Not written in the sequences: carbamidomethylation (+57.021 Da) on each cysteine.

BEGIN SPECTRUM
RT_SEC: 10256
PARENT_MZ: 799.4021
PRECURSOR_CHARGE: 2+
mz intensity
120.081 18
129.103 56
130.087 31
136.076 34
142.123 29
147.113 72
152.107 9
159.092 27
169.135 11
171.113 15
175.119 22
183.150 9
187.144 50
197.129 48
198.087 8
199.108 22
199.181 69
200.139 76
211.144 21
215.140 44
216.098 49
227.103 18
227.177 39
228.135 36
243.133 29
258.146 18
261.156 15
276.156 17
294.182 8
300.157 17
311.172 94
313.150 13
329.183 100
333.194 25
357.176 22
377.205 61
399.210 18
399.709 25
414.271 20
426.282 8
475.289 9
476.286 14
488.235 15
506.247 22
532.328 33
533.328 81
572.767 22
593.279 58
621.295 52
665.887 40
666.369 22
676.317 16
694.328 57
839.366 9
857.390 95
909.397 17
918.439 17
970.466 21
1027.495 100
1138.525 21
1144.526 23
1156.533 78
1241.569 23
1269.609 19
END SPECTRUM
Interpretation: LTNLEGIYTSETEK - 99%
Modifications: none; Monoisotopic mass: 1596.7883 Da; Error: +0.9 ppm; Bonds covered: 12 of 13; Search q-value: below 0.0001; Taxon: Felis catus; Measured neutral mass: 1596.790 Da; Order taken from the database: L1-T2
Matched peaks: y1-H2O 129.103, y1-NH3 130.087, imm. Y 136.076, y1 147.113, internal-GI 171.113, a2 187.144, b2-H2O 197.129, internal-TN-H2O 198.087, internal-NL-CO 200.139, b2 215.140, internal-TN 216.098, internal-NL 228.135, internal-LE 243.133, y2-H2O 258.146, y2 276.156, internal-LEG 300.157, b3-H2O 311.172, b3 329.183, internal-NLE 357.176, y3 377.205, y4-H2O 488.235, y4 506.247, y5 593.279, y6-H2O 676.317, y6 694.328, y7 857.390, y8 970.466, y9 1027.495, y10-H2O 1138.525, y10 1156.533

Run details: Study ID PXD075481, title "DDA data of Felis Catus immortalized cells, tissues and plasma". The sample material stems from Felis catus. Sample details: material: brain tissue; health: healthy. Proteolysis: trypsin. Run on Q Exactive HF, fragmented with HCD.